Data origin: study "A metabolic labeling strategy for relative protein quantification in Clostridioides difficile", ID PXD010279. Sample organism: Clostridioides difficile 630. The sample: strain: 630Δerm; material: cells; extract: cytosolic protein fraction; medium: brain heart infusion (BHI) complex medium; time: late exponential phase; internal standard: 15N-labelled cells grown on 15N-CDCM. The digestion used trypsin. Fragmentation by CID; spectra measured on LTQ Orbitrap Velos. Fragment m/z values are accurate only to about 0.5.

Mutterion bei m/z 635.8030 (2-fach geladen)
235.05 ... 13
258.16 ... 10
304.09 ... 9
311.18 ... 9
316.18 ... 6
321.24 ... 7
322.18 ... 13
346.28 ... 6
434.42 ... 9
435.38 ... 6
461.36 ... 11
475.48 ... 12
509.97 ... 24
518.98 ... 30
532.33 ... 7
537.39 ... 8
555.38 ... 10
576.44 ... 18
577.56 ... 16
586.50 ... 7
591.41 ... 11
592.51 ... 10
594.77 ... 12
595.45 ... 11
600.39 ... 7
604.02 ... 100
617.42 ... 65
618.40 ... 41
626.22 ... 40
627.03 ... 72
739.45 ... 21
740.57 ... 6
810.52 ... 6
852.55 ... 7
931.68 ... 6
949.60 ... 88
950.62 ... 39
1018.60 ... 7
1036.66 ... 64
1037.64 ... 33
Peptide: SM[Oxidation]SPLYDDAKK
Match confidence: near certain
PTMs: oxidation on M2 | Monoisotopic mass: 1269.5911 Da | Precursor mass error: +0.3 ppm | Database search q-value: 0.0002 | From protein: Cysteine desulfurase IscS (iscS2, Q18BE4) | Species: Clostridioides difficile
Identified fragments:
235.05 ... 13 b2
258.16 ... 10 y2-17
304.09 ... 9 b3-18
311.18 ... 9 ?
316.18 ... 6 ?
321.24 ... 7 ?
322.18 ... 13 b3
346.28 ... 6 y3
434.42 ... 9 ?
435.38 ... 6 ?
461.36 ... 11 y4
475.48 ... 12 y8^2+
509.97 ... 24 y9-18^2+
518.98 ... 30 y9^2+
532.33 ... 7 b5
537.39 ... 8 ?
555.38 ... 10 ?
576.44 ... 18 y5
577.56 ... 16 ?
586.50 ... 7 ?
591.41 ... 11 ?
592.51 ... 10 ?
594.77 ... 12 ?
595.45 ... 11 ?
600.39 ... 7 ?
604.02 ... 100 ?
617.42 ... 65 ?
618.40 ... 41 ?
626.22 ... 40 ?
627.03 ... 72 precursor-18^2+
739.45 ... 21 y6
740.57 ... 6 y6 iso1
810.52 ... 6 b7
852.55 ... 7 y7
931.68 ... 6 y8-18
949.60 ... 88 y8
950.62 ... 39 y8 iso1
1018.60 ... 7 y9-18
1036.66 ... 64 y9
1037.64 ... 33 y9 iso1